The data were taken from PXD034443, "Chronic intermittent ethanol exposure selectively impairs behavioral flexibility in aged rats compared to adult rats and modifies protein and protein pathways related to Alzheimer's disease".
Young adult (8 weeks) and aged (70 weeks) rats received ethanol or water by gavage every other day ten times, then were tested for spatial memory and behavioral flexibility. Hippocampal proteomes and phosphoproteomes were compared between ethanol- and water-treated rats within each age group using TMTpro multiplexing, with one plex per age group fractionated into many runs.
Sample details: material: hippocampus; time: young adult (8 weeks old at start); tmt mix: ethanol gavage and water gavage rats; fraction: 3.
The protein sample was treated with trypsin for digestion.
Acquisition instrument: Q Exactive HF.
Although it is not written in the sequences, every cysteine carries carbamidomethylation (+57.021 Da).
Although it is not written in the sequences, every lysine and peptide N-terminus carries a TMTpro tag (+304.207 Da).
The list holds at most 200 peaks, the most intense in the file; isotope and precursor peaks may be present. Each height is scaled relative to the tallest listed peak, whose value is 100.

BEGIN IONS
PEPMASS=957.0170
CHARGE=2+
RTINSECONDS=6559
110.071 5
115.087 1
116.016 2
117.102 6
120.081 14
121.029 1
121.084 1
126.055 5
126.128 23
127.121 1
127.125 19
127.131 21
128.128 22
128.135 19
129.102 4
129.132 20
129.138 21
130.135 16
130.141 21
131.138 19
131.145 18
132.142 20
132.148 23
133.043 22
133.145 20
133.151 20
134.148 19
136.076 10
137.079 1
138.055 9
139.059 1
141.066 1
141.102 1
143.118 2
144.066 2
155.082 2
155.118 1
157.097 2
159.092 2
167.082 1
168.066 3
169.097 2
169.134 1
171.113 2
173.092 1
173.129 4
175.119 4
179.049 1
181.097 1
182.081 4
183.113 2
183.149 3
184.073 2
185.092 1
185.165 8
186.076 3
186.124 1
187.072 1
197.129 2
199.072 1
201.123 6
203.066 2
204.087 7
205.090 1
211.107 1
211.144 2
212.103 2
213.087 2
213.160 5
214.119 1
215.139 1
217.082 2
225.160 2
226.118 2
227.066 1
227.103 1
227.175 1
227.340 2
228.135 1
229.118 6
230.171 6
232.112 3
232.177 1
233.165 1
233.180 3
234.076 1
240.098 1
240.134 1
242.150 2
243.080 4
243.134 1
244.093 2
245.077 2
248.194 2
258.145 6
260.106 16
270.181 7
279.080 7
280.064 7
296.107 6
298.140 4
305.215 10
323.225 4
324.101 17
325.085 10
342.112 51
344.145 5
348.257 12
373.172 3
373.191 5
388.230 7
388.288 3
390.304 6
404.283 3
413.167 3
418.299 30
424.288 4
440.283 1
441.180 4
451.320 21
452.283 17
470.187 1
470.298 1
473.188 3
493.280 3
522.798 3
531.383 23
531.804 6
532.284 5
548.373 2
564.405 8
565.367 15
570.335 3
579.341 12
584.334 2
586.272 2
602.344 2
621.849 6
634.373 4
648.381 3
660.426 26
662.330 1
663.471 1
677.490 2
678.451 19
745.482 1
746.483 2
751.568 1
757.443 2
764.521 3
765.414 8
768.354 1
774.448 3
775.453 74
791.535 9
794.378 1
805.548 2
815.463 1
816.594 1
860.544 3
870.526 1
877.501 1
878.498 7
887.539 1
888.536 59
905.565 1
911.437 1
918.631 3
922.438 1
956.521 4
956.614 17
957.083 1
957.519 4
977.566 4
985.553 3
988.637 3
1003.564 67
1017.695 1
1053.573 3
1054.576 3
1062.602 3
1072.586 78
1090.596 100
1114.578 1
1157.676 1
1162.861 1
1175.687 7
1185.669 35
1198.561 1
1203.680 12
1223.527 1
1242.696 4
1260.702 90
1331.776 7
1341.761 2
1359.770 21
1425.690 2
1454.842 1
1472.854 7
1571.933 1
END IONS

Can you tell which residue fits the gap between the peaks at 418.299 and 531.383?
The gap amounts to 113.084; the matching residue is leucine or isoleucine (L/I) at residue mass 113.084.

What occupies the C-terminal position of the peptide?
That is tyrosine (Y).

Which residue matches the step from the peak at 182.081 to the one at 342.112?
The spacing of 160.031 matches cysteine (C) with carbamidomethylation, whose residue mass is 160.031.

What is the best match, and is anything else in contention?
{"ILEDLDSLGVLVCY": "very strong, 99%"}

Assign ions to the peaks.
126.128  reporter ion
127.121  reporter ion
127.125  reporter ion
127.131  reporter ion
128.128  reporter ion
128.135  reporter ion
129.102  internal GV-CO
129.132  reporter ion
129.138  reporter ion
130.135  reporter ion
130.141  reporter ion
131.138  reporter ion
131.145  reporter ion
132.142  reporter ion
132.148  reporter ion
133.043  imm C(cam)
133.145  reporter ion
133.151  reporter ion
134.148  reporter ion
136.076  imm Y
137.079  imm Y isotope
143.118  internal LG-CO
157.097  internal GV
171.113  internal LG
173.129  internal SL-CO
182.081  y1+
183.113  internal SL-H2O
185.165  internal VL-CO
201.123  internal SL
203.066  internal DS
213.160  internal VL
215.139  internal LE-CO
217.082  internal ED-CO
227.066  internal ED-H2O
229.118  internal DL
232.112  internal VC-CO
240.134  internal SLG-H2O
243.134  internal LE
245.077  internal ED
258.145  internal SLG
260.106  internal VC
270.181  internal LGV
305.215  tag ion
324.101  y2-H2O+
342.112  y2+
344.145  internal DLD
373.172  internal DSLG
373.191  internal LVC
390.304  a1+
418.299  b1+
441.180  y3+
473.188  internal EDLD
531.383  b2+
660.426  b3+
757.443  b4-H2O+
775.453  b4+
860.544  a5+
870.526  b5-H2O+
888.536  b5+
985.553  b6-H2O+
1003.564  b6+
1062.602  a7+
1072.586  b7-H2O+
1090.596  b7+
1175.687  a8+
1185.669  b8-H2O+
1203.680  b8+
1242.696  b9-H2O+
1260.702  b9+
1331.776  a10+
1341.761  b10-H2O+
1359.770  b10+
1454.842  b11-H2O+
1472.854  b11+
1571.933  b12+

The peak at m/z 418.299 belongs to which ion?
Ion: b1+. m/z: 418.299. Corresponds to the first residue (I), charge 1+.

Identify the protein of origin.
Acyl-CoA thioesterase 9 (Acot9, F7ETS0), residues 115 to 128.